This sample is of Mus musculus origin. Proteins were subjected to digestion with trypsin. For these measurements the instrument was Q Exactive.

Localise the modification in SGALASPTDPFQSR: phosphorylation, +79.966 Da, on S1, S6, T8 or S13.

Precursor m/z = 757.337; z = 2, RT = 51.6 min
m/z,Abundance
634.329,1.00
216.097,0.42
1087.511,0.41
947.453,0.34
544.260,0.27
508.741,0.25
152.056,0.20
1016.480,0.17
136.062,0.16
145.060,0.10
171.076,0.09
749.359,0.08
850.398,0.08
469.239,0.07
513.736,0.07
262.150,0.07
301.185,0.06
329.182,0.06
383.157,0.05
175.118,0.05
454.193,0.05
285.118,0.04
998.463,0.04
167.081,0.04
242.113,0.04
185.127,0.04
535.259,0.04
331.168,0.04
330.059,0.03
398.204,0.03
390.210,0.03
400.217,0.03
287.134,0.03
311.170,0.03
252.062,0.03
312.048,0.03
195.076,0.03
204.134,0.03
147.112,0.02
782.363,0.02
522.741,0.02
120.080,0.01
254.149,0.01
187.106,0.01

The position is S6, as in SGALAS(ph)PTDPFQSR. Putting the modification on S6 matches y7 at 850.398 and y8 at 947.453; putting it on T8 does not. Putting the modification on S6 matches b2 at 145.060, b3 at 216.097 and b4 at 329.182; putting it on S1 does not. y5 at 634.329, y6 at 749.359 and y8 at 947.453: consistent with S6, not with S13.

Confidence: confident
Ions assigned: 634.329 y5 | 216.097 b3 | 1087.511 y10-H3PO4 | 947.453 y8 | 544.260 y10-H3PO4++ | 508.741 y9-H3PO4++ | 1016.480 y9-H3PO4 | 145.060 b2 | 749.359 y6 | 850.398 y7 | 469.239 b6-H3PO4 | 262.150 y2 | 301.185 a4 | 329.182 b4 | 175.118 y1 | 185.127 int AL | 390.210 y3 | 400.217 b5 | 311.170 b4-H2O | 782.363 b9-H3PO4 | 120.080 imm F